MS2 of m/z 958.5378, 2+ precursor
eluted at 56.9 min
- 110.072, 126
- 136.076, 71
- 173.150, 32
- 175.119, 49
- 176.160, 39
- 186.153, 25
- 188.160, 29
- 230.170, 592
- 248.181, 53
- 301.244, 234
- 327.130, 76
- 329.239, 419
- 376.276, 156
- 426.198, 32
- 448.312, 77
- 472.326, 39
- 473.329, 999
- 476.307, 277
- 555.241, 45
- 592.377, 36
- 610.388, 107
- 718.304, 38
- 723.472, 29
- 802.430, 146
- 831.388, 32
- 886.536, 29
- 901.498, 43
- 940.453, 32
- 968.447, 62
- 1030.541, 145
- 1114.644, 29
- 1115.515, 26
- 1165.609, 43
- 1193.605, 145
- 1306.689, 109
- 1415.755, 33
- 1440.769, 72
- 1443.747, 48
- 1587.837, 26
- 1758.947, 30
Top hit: [+229.1629]-VFPGGDVEYLHPK[+229.1629] (confident)
Modified residues: a TMT 6/10/11-plex tag on the N-terminus and a TMT 6/10/11-plex tag on K13; Formula: C85[13C]8H140N18[15N]2O23; Calculated monoisotopic mass: 1915.0609 Da; Share of listed intensity explained: 89%; Backbone bonds with an ion: 9 of 12; From protein: Photosystem I reaction center subunit II (Synpcc7942_1002, Q31PI7); Residues: 89-101; Stretches of unproven order: P3-D6
Matched peaks: H immonium = 110.072 | Y immonium = 136.076 | whole tag = 230.170 | a1 = 301.244 | internal PGGD = 327.130 | b1 = 329.239 | y1 = 376.276 | internal PGGDV = 426.198 | a2 = 448.312 | y2 = 473.329 | b2 = 476.307 | internal PGGDVE = 555.241 | y3-H2O = 592.377 | y3 = 610.388 | y4 = 723.472 | b6 = 802.430 | y5 = 886.536 | b7 = 901.498 | b8 = 1030.541 | y7 = 1114.644 | a9 = 1165.609 | b9 = 1193.605 | b10 = 1306.689 | a11 = 1415.755 | y11 = 1440.769 | b11 = 1443.747 | y12 = 1587.837

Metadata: The sample was taken from Synechococcus elongatus PCC 7942 = FACHB-805. Conditions of this sample: strain: PCC 7942. The peptides result from digestion with trypsin. Which instrument? Q Exactive HF.